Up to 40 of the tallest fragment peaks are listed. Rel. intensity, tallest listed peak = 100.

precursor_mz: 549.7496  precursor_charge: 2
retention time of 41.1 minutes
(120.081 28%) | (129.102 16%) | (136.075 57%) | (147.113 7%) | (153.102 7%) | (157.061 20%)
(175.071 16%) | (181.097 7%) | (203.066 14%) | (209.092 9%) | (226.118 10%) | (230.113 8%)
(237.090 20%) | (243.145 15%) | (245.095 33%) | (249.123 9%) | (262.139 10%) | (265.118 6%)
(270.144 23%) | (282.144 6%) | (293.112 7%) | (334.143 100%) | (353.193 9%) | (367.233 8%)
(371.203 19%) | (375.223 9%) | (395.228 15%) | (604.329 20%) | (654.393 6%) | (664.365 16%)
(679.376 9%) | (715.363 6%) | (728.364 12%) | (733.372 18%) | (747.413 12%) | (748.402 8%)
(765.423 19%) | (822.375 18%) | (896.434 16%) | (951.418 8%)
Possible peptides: {"SDYETQLDK": "99%"}
Modified residues: none
Formula: C46H71N11O20
Precursor error: -2.8 ppm
Cleavages seen: 6 of 8
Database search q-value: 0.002
Measured neutral mass: 1097.485 Da
Identified fragments:
y1-H2O+: 129.102
Imm-Y: 136.075
y1+: 147.113
a2+: 175.071
b2+: 203.066
y2+: 262.139
y3+: 375.223
y5+: 604.329
y6-H2O+: 715.363
y6+: 733.372
y7+: 896.434
Another precursor seems to contribute: NKQPPSIPM(ox)A [z=2] - y2+ 237.090, b2+ 243.145, y3+ 334.143, b3+ 371.203, y7+ 728.364, b7+ 765.423

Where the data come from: The sample material stems from Marchantia polymorpha. For digestion, trypsin was used. Run on Orbitrap Exploris 480, fragmented with HCD.